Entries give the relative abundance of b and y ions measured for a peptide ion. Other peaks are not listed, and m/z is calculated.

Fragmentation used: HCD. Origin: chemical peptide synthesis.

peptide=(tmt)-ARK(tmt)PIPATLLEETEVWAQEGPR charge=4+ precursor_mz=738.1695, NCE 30
843.411 : 100.0% y7
670.066 : 81.0% b14^3
1004.596 : 81.0% b14^2
657.331 : 61.9% y6
593.370 : 49.2% b12^3
1054.130 : 42.8% b15^2
550.355 : 36.5% b11^3
703.089 : 33.3% b15^3
942.479 : 33.3% y8
627.052 : 31.7% b13^3
889.551 : 31.7% b12^2
586.294 : 30.2% y5
329.193 : 25.4% y3
760.508 : 23.8% b10^2
825.029 : 23.8% b11^2
703.966 : 17.5% b9^2
1071.522 : 17.5% y9
507.341 : 14.3% b10^3
940.074 : 14.3% b13^2
175.119 : 11.1% y1
458.236 : 11.1% y4
1172.569 : 11.1% y10
422.209 : 9.5% y7^2
469.646 : 9.5% b9^3
765.116 : 9.5% b16^3
272.172 : 7.9% y2
647.424 : 6.3% b8^2
1301.612 : 6.3% y11
512.855 : 4.8% b5^2
1430.655 : 4.8% y12
471.743 : 3.2% y8^2

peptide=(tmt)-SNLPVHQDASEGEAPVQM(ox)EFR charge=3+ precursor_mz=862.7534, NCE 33
560.801 : 100.0% b8^2
740.450 : 65.0% b5
439.258 : 49.0% b6^2
596.320 : 48.0% b9^2
544.329 : 47.0% b3
503.288 : 46.0% b7^2
797.389 : 28.0% b13^2
832.908 : 23.0% b14^2
639.836 : 19.0% b10^2
922.445 : 19.0% y7
704.357 : 17.0% b11^2
877.509 : 15.0% b6
322.187 : 14.0% y2
732.868 : 14.0% b12^2
431.245 : 12.0% b2
1179.546 : 10.0% y10
641.382 : 9.0% b4
461.726 : 8.0% y7^2
993.482 : 8.0% y8
175.119 : 6.0% y1
1395.621 : 5.0% y12
451.230 : 4.0% y3
726.324 : 4.0% y5
923.905 : 4.0% y16^2
1308.589 : 4.0% y11
317.202 : 3.0% b1
598.265 : 3.0% y4
1122.525 : 3.0% y9
497.245 : 2.0% y8^2
825.392 : 2.0% y6
930.968 : 2.0% b16^2
1466.658 : 2.0% y13
1581.685 : 2.0% y14
881.434 : 1.0% b15^2
1005.568 : 1.0% b7

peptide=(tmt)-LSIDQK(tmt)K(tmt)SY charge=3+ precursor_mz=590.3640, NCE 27
556.347 : 100.0% y5^2
658.397 : 54.0% b4
713.919 : 24.0% y8^2
343.254 : 8.0% b1
613.861 : 8.0% y6^2
572.361 : 4.0% b6^2
626.371 : 4.0% y3
430.286 : 3.0% b2
543.370 : 3.0% b3
670.403 : 3.0% y7^2
492.318 : 2.0% y4^2

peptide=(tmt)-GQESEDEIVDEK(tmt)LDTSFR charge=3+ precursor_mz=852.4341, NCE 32
510.267 : 100.0% y4
612.843 : 98.0% y8^2
1023.518 : 78.0% b14^2
840.954 : 44.0% y12^2
875.394 : 36.0% b6
1004.437 : 28.0% b7
175.119 : 24.0% y1
1331.616 : 23.0% b10
544.293 : 17.0% b3
776.433 : 17.0% y11^2
1117.521 : 16.0% b8
548.322 : 15.0% y7^2
670.356 : 15.0% y9^2
1191.092 : 14.0% b17^2
415.250 : 11.0% b2
760.367 : 11.0% b5
631.325 : 9.0% b4
719.891 : 9.0% y10^2
898.467 : 9.0% y13^2
909.462 : 9.0% b12^2
1006.505 : 9.0% y15^2

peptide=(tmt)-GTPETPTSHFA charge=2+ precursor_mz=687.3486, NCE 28
569.291 : 100.0% b9^2
642.825 : 90.0% b10^2
1000.515 : 41.0% b8
715.382 : 28.0% b5
374.182 : 23.0% y3
659.315 : 15.0% y6
614.335 : 12.0% b4
913.483 : 12.0% b7
388.239 : 10.0% b2
461.214 : 9.0% y4
760.362 : 6.0% y7
986.458 : 4.0% y9
237.123 : 3.0% y2

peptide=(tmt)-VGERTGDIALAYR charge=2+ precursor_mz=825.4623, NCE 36
175.119 : 100.0% y1
944.500 : 77.9% b7
706.425 : 76.5% y6
621.356 : 38.2% b10^2
656.875 : 33.8% b11^2
472.754 : 22.1% b7^2
772.451 : 19.1% b5
738.406 : 17.7% b12^2
329.239 : 16.2% b1
979.521 : 16.2% y9
564.814 : 14.7% b9^2
1241.705 : 14.7% b10
386.260 : 13.2% b2
515.303 : 13.2% b3
338.182 : 11.8% y2
568.315 : 11.8% y10^2
593.341 : 8.8% y5

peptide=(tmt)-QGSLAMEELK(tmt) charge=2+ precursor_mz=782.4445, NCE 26
358.229 : 100.0% b1
376.276 : 97.0% y1
1206.660 : 94.0% y9
489.360 : 80.0% y2
1075.529 : 74.0% b8
686.403 : 67.0% b5
949.523 : 64.0% y6
878.485 : 61.0% y5
618.402 : 59.0% y3
615.366 : 57.0% b4
946.487 : 54.0% b7
747.445 : 47.0% y4
817.444 : 44.0% b6
1188.613 : 44.0% b9
502.282 : 40.0% b3
415.250 : 27.0% b2
1062.607 : 26.0% y7
1149.639 : 18.0% y8

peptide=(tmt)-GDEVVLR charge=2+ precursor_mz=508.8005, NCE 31
729.398 : 100.0% b5
175.119 : 96.0% y1
630.330 : 70.0% b4
842.482 : 48.0% b6
615.382 : 44.0% y5
402.219 : 43.0% b2
531.261 : 38.0% b3
486.340 : 25.0% y4
730.409 : 20.0% y6
288.203 : 6.0% y2
387.271 : 4.0% y3
287.192 : 3.0% b1

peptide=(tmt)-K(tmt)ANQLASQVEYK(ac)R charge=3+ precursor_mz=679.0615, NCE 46
450.787 : 100.0% b4^2
175.119 : 85.0% y1
386.758 : 61.0% b3^2
507.329 : 40.0% b5^2
542.848 : 30.0% b6^2
508.288 : 27.0% y3
294.218 : 19.0% b1^2
329.736 : 18.0% b2^2
586.364 : 18.0% b7^2
345.224 : 16.0% y2
587.428 : 16.0% b1
772.508 : 14.0% b3
637.330 : 13.0% y4
951.489 : 11.0% y7
736.399 : 10.0% y5
1022.527 : 10.0% y8
900.567 : 9.0% b4
864.457 : 4.0% y6
1135.611 : 4.0% y9

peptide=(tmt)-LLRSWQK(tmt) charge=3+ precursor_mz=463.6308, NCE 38
376.276 : 100.0% y1
504.334 : 74.0% y2
343.254 : 48.0% b1
306.723 : 32.0% b3^2
456.338 : 31.0% b2
777.446 : 20.0% y4
523.819 : 19.0% y6^2
690.414 : 14.0% y3
507.308 : 12.0% b6^2
350.239 : 7.0% b4^2
443.279 : 7.0% b5^2
467.277 : 5.0% y5^2
612.439 : 3.0% b3
1013.609 : 3.0% b6
252.671 : 2.0% y2^2
345.710 : 2.0% y3^2
699.471 : 1.0% b4
885.551 : 1.0% b5